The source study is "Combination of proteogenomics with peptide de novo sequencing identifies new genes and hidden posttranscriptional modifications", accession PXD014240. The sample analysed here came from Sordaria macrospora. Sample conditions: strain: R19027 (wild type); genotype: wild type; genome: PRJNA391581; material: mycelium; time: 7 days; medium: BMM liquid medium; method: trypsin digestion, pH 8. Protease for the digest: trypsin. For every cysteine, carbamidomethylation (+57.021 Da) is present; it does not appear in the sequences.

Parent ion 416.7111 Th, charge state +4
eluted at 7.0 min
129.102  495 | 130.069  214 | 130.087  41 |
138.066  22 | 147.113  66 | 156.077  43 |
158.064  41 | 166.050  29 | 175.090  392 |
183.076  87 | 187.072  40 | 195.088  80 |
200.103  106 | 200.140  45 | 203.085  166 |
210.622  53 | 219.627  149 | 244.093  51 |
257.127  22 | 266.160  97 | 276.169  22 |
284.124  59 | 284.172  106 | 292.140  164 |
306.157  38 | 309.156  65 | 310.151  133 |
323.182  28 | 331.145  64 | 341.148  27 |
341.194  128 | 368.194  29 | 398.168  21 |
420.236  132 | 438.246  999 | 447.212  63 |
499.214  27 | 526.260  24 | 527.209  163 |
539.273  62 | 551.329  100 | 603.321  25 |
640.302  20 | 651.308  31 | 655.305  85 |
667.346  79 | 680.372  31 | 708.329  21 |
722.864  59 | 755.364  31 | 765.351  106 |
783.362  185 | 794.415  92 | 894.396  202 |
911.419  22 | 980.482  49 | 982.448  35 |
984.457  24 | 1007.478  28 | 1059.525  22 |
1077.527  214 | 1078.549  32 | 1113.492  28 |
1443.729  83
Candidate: MAQGAKPGEGGELPGHK
How sure: very strong
Competing matches: none close
Elemental formula: C70H114N22O23S | Theoretical neutral mass: 1662.8148 Da | Precursor error: +0.3 ppm | Share of listed intensity explained: 73% | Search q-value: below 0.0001 | Protein's organism: Sordaria macrospora | Order not fixed by the main ion series: M1-A2, G4-A5, G8-E9
Explained peaks:
| m/z | ion |
|---|---|
| 147.11 | y1 |
| 284.17 | y2 |
| 341.19 | y3 |
| 438.25 | y4 |
| 219.63 | y4^2+ |
| 551.33 | y5 |
| 276.17 | y5^2+ |
| 680.37 | y6 |
| 794.42 | y8 |
| 980.48 | y10 |
| 1077.53 | y11 |
| 539.27 | y11^2+ |
| 603.32 | y12^2+ |
| 667.35 | y14^2+ |
| 203.09 | b2 |
| 331.15 | b3 |
| 984.46 | b11 |
| 1113.49 | b12 |
| 129.10 | y1-H2O |
| 130.09 | y1-NH3 |
| 266.16 | y2-H2O |
| 323.18 | y3-H2O |
| 420.24 | y4-H2O |
| 1059.53 | y11-H2O |
| 1443.73 | y15-H2O |
| 722.86 | y15-NH3^2+ |
| 175.09 | a2 |
| 187.07 | int GE |
| 195.09 | int GH |
| 200.10 | int AQ |
| 200.14 | int AK |
| 244.09 | int GEG |
| 257.13 | int AQG |
| 284.12 | int PGE |
| 292.14 | int PGH |
| 341.15 | int PGEG |
| 398.17 | int PGEGG |
| 527.21 | int PGEGGE |